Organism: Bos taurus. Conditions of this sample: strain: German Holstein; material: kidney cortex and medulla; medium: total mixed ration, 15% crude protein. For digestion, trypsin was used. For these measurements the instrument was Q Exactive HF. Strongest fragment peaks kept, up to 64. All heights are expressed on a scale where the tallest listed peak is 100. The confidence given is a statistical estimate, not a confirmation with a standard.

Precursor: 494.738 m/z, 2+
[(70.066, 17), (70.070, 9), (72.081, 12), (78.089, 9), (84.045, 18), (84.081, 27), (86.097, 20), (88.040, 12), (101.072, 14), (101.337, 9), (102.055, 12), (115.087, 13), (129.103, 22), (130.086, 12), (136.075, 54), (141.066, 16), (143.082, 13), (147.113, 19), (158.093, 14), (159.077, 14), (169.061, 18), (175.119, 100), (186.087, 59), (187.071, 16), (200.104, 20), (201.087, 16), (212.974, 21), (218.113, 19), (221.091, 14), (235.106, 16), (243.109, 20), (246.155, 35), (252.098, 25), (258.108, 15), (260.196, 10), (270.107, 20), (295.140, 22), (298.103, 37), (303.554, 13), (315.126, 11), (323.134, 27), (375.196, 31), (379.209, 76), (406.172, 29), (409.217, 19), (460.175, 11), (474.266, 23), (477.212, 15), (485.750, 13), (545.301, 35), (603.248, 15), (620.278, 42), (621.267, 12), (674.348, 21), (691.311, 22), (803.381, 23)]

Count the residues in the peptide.
9 residues.

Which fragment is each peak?
y1 +R	175.119
y3 +AE	375.196
y4 +V	474.266
y5 +A	545.301
y6 +E	674.348
y7 +E	803.381
b2 +AN	186.087
b3 +E	315.126
b2-NH3	169.061
b3-NH3	298.103
a2	158.093
immonium V	72.081
immonium E-H2O	84.045
immonium E	102.055

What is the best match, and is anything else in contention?
ANEEAVAER
Posterior probability: 0.99
Other possibilities: none close

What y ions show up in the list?
y1, y3, y4, y5, y6 and y7.

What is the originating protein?
Zinc finger protein ZPR1 (ZNF259, Q2TBX0), residues 166 to 174 (not unique: other genes encoding it, 1).

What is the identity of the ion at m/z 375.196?
m/z 375.196 is y3: the last 3 residues (AER), charge 1+.